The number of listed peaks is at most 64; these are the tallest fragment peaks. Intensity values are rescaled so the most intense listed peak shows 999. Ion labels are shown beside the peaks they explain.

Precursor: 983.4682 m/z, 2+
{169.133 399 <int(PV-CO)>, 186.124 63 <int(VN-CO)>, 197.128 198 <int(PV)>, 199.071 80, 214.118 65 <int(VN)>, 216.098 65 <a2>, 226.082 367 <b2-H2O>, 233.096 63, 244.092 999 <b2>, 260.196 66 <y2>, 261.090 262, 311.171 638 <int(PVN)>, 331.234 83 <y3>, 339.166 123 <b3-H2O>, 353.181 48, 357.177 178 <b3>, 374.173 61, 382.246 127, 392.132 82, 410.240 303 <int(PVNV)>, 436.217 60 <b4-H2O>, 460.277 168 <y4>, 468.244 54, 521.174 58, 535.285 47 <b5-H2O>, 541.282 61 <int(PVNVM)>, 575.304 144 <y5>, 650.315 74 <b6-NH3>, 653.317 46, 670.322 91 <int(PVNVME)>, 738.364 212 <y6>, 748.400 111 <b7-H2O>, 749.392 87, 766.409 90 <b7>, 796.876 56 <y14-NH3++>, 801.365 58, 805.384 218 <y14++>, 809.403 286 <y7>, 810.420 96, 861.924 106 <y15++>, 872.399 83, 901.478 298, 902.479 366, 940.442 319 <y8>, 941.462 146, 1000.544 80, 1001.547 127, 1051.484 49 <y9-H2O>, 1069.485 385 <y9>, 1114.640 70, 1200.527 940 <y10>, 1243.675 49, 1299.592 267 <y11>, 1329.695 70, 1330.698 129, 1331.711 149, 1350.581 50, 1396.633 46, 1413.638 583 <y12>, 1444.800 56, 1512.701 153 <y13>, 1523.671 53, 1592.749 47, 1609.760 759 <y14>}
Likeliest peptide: ENLPVNVMEMAYDEALK
Chance of being right: 99%
Theoretical neutral mass: 1964.9224 Da; Share of listed intensity explained: 75%; Backbone bonds with an ion: 14 of 16; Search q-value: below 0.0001; From protein: Alanine--tRNA ligase (alaS, O67323); Species: Aquifex aeolicus; Measured neutral mass: 1964.922 Da; Order taken from the database: E1-N2, L16-K17
Likely co-fragmented peptide: MEMELSEIVPQELWTK/2 at m/z 981.98, with 261.090 b2, 392.132 b3, 521.174 b4, 901.478 y7, 1000.544 y8, 1329.695 y11

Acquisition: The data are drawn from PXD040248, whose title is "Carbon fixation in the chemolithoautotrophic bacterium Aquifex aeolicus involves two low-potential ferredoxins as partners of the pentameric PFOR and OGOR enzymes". Material from Aquifex aeolicus was analysed. The sample: strain: VF5; material: cells; medium: SME mineral medium with thiosulfate under H2/CO2; time: late exponential phase; extract: total protein extract (5% SDS), S-Trap digestion. Digest: trypsin. Spectra were acquired by HCD fragmentation; the instrument was Q Exactive.